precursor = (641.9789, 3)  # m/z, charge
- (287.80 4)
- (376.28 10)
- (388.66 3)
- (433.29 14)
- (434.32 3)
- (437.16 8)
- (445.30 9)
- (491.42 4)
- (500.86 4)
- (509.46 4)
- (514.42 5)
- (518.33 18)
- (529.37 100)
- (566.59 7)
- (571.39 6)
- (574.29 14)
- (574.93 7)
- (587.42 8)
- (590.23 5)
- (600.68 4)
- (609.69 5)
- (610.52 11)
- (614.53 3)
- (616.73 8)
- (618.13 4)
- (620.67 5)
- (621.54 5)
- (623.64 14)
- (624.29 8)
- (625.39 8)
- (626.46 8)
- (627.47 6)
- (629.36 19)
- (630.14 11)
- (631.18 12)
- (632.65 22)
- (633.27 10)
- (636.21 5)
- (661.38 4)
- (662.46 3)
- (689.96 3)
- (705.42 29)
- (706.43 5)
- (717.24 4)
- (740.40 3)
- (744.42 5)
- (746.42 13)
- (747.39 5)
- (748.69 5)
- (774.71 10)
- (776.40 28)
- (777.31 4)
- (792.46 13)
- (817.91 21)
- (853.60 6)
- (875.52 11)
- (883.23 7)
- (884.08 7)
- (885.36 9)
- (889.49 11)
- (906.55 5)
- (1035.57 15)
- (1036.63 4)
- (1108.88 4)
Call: (tmt)-NGLDYNELAMHFDR
Probability correct: 0.99
Error: +0.0 ppm
Bonds covered: 11 of 13
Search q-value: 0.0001
Species: Homo sapiens
Fragment ions:
mz,ion
437.16,y(3)
445.30,y(7)(2+)
514.42,b(3)
518.33,b(7)(2+)
574.29,y(4)
574.93,b(8)(2+)
610.52,b(9)(2+)
629.36,b(4)
705.42,y(5)
706.43,y(5) 13C
744.42,b(11)(2+)
776.40,y(6)
777.31,y(6) 13C
792.46,b(5)
817.91,b(12)(2+)
875.52,b(13)(2+)
889.49,y(7)
906.55,b(6)
1035.57,b(7)
1036.63,b(7) 13C

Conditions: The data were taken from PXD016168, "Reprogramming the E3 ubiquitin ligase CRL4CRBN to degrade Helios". In terms of species, the sample is from Homo sapiens. Experimental condition: run type: fraction series; strain: Jurkat; material: cells; health: T-cell acute lymphoblastic leukemia cell line; time: 4 hours; tmt channels: vehicle (DMSO) x3, ALV1 1 µM, ALV2 1 µM; fraction: 14. Protease for the digest: trypsin. Fragmentation: CID; instrument: Orbitrap Fusion Lumos. Fragment tolerance: 0.5 m/z.